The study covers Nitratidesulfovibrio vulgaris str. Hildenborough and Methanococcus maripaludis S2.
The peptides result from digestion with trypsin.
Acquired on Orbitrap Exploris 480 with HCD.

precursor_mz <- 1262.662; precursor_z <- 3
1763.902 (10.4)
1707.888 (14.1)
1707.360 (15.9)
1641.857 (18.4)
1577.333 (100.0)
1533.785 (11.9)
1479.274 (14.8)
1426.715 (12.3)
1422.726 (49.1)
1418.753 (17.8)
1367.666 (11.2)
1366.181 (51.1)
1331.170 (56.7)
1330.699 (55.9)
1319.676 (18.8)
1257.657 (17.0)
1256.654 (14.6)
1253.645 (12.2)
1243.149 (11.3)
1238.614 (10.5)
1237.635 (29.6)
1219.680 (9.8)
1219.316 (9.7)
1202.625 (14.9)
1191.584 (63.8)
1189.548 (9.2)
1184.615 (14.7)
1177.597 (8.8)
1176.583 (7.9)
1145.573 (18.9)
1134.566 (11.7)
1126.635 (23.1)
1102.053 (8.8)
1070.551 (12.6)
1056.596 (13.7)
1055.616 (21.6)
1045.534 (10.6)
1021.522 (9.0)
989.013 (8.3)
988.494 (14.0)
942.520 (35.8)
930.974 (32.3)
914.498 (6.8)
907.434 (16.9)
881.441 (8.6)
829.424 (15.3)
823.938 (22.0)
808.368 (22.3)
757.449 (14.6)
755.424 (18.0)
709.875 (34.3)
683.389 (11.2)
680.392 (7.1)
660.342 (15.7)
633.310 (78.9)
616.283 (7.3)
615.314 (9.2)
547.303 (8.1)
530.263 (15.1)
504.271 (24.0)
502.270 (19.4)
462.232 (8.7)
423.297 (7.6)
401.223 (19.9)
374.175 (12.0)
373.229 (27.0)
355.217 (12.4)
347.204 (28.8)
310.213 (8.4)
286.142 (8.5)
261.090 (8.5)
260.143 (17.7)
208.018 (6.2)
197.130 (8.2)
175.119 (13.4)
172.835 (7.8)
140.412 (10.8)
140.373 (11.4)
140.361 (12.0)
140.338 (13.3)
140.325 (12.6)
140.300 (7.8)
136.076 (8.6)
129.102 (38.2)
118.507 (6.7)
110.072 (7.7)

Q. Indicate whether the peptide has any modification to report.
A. Modifications to report: none.

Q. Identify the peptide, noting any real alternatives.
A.
  MKLMEPVILAGEALSNIDVDIDVKGGGIVSQMDATR [99%]

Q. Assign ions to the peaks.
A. 175.119 (y1) | 197.130 (int(PV)) | 260.143 (b2) | 261.090 (int(ME)) | 310.213 (int(PVI)) | 347.204 (y3) | 355.217 (b3-H2O) | 373.229 (b3) | 374.175 (int(LME)) | 423.297 (int(PVIL)) | 462.232 (y4) | 502.270 (int(KLME)) | 504.271 (b4) | 530.263 (y10-H2O(2+)) | 616.283 (b5-NH3) | 633.310 (b5) | 660.342 (y13(2+)) | 709.875 (y14(2+)) | 808.368 (y7) | 823.938 (y16(2+)) | 829.424 (b7) | 881.441 (y17(2+)) | 907.434 (y8) | 930.974 (y18(2+)) | 942.520 (b8) | 988.494 (y19(2+)) | 1055.616 (b9) | 1070.551 (b20(2+)) | 1102.053 (y21(2+)) | 1126.635 (b10) | 1134.566 (y11) | 1145.573 (y22(2+)) | 1184.615 (b22(2+)) | 1191.584 (y12) | 1237.635 (y24(2+)) | 1256.654 (prec-H2O(3+)) | 1319.676 (y13) | 1366.181 (y27(2+)) | 1418.753 (y14) | 1422.726 (y28(2+)) | 1479.274 (y29(2+)) | 1533.785 (y15) | 1577.333 (y31(2+)) | 1641.857 (y32(2+)) | 1707.360 (y33(2+)) | 1763.902 (y34(2+))

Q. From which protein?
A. Small ribosomal subunit protein uS9 (rps9, Q6LXM5, Methanococcus maripaludis), residues 43 to 78.

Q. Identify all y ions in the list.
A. y1, y3, y4, y7, y8, y11, y12, y13, y14, y15, y16, y17, y18, y19, y21, y22, y24, y27, y28, y29, y31, y32, y33 and y34.

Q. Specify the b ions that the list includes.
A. b2, b3, b4, b5, b7, b8, b9, b10, b20 and b22.